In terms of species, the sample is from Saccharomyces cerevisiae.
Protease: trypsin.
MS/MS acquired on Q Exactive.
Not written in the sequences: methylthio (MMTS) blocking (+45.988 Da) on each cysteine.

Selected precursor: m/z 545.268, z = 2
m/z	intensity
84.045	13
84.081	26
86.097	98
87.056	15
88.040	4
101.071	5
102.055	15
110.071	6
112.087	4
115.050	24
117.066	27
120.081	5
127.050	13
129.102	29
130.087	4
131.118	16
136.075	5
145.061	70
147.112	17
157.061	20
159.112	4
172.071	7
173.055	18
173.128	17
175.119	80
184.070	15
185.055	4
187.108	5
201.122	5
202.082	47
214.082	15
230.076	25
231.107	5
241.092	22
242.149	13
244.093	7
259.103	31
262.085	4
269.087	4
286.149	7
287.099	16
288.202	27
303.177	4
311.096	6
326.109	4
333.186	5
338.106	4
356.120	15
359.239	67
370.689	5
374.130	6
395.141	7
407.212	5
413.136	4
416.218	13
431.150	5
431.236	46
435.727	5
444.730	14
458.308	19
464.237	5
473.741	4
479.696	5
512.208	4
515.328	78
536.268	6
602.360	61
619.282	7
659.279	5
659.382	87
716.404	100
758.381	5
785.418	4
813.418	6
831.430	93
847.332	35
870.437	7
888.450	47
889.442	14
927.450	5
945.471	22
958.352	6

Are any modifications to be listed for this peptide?
Yes, modified as follows: deamidation on N5.

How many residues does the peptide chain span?
A total of 13 residues.

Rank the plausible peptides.
SGGGN[Deamidated]GGSGVAIR [99%]

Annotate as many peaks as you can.
y1 (175.12), y2 (288.20), y3 (359.24), y4 (458.31), y5 (515.33), y6 (602.36), y7 (659.38), y8 (716.40), y9 (831.43), y9^2+ (416.22), y10 (888.45), y10^2+ (444.73), y11 (945.47), b2 (145.06), b3 (202.08), b4 (259.10), b5 (374.13), b6 (431.15), y9-H2O (813.42), y9-H2O^2+ (407.21), y10-H2O (870.44), y10-H2O^2+ (435.73), y11-H2O^2+ (464.24), b2-H2O (127.05), b3-H2O (184.07), b4-H2O (241.09), b5-H2O (356.12), b6-H2O (413.14), a2 (117.07), a4 (231.11), internal-GG-CO (87.06), internal-GG (115.05), internal-GGG (172.07), internal-GN[Deamidated] (173.06), internal-GGN[Deamidated] (230.08), internal-GGGN[Deamidated] (287.10), L/I immonium (86.10), R-NH3 immonium (112.09)

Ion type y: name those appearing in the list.
y1, y2, y3, y4, y5, y6, y7, y8, y9, y10 and y11.